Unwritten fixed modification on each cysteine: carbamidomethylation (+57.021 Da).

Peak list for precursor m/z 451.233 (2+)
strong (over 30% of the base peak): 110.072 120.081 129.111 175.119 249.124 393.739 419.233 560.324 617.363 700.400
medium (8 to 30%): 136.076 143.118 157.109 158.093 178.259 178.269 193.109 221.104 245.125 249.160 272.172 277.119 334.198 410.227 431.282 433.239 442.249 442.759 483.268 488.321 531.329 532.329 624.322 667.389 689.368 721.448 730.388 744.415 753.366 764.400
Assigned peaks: 175.119 is y1+; 488.321 is y4+; 617.363 is y5+; 764.400 is y6+; 157.109 is y1-H2O+; 158.093 is y1-NH3+; 245.125 is y2-NH3+; 700.400 is y6-CH4SO+; 221.104 is b2-CH4SO+; 419.233 is precursor-CH4SO++; 110.072 is imm. H
Potential peptides:
* HM(ox)ELISR - almost certain
Modifications: oxidation on M2
Monoisotopic mass: 900.4487 Da
Bond coverage: 4 of 6
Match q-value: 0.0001
From protein: Enoyl-CoA hydratase protein (fadB2, Q2KCQ9)
Residues: 582-588
Protein's organism: Rhizobium etli
Residues the ladder does not order: L4-S6

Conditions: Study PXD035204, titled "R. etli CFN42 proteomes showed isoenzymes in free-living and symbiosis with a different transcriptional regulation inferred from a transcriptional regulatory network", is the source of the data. Taxonomy: Rhizobium etli CFN 42. Comparative proteomics of Rhizobium etli CFN42 grown free-living for 6 h in ammonium-succinate minimal medium versus bacteroids isolated from Phaseolus vulgaris nodules at 18 days post-inoculation. Protein profiles were used to identify condition-specific isoenzymes and to infer transcriptional regulatory networks for each state. Sample conditions: strain: CFN42; material: free-living cells; setting: free-living culture; time: 6 h growth; medium: minimal medium with ammonium chloride and succinate. Digest: trypsin. Recorded with HCD fragmentation (instrument: LTQ).